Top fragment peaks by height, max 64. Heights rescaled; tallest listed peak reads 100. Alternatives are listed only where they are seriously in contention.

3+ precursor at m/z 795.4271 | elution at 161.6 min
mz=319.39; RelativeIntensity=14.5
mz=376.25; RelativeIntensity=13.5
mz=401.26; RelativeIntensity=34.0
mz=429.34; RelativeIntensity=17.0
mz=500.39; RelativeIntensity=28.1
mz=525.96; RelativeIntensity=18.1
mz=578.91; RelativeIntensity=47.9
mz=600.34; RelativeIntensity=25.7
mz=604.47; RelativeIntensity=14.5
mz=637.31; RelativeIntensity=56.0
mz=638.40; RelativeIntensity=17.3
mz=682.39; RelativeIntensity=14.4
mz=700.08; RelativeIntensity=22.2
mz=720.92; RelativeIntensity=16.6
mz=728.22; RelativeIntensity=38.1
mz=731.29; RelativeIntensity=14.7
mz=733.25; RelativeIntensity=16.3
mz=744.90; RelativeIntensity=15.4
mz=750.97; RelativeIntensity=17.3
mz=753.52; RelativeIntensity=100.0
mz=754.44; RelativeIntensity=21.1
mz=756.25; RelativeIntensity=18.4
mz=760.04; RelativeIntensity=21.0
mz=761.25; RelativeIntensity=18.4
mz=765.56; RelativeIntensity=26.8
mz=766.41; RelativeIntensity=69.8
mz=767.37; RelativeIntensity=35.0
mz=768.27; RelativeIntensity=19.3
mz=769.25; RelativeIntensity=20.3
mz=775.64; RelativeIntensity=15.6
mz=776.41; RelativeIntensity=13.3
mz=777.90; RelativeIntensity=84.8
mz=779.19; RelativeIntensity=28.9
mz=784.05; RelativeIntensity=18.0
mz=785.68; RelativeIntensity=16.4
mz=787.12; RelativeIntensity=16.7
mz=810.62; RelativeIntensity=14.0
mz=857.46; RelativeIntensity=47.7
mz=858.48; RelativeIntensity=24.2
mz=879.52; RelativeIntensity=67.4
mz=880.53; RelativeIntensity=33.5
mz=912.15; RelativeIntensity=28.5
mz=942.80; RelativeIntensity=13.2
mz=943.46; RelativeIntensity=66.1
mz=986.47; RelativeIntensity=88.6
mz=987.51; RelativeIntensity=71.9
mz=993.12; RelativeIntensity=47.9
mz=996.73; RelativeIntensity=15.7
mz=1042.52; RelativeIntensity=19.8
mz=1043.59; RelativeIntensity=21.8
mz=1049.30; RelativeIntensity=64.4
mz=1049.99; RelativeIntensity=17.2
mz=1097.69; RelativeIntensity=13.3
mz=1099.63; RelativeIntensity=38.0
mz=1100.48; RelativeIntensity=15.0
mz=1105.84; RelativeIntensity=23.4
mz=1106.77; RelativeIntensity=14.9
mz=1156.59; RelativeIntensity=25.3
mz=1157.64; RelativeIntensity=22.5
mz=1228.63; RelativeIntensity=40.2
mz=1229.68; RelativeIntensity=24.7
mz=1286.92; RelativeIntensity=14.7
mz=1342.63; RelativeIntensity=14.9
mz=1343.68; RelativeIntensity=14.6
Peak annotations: 401.26 [y3], 500.39 [y4], 637.31 [y5], 319.39 [y5++], 766.41 [y6], 879.52 [y7], 1042.52 [y8], 1156.59 [y9], 578.91 [y9++], 700.08 [y11++], 600.34 [b3], 857.46 [b5], 986.47 [b6], 1099.63 [b7], 1228.63 [b8], 1342.63 [b9], 753.52 [b10++], 942.80 [b13++], 1049.30 [b15++], 1105.84 [b16++], 429.34 [y10+++ or b5++], 638.40 [y5 M+1], 767.37 [y6 M+1], 858.48 [b5 M+1], 880.53 [y7 M+1], 1100.48 [b7 M+1], 1157.64 [y9 M+1], 1229.68 [b8 M+1], 1343.68 [b9 M+1]
Proposed peptide: [TMT6plex]-LQEQEELENYIEHVLLR (0.99)
Error: +0.4 ppm | Intensity explained: 55% | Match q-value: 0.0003 | Neutral mass: 2383.259 Da

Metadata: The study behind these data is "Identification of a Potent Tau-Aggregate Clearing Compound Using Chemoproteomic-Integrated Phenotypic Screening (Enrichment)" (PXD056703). The sample derives from Homo sapiens. Recorded for this sample: strain: SH-SY5Y; material: cell lysate; extract: streptavidin enrichment of probe-labelled proteins. The protease used was trypsin. Instrument: Orbitrap Fusion Lumos, CID. Low-resolution MS/MS; allow 0.5 m/z on fragment masses.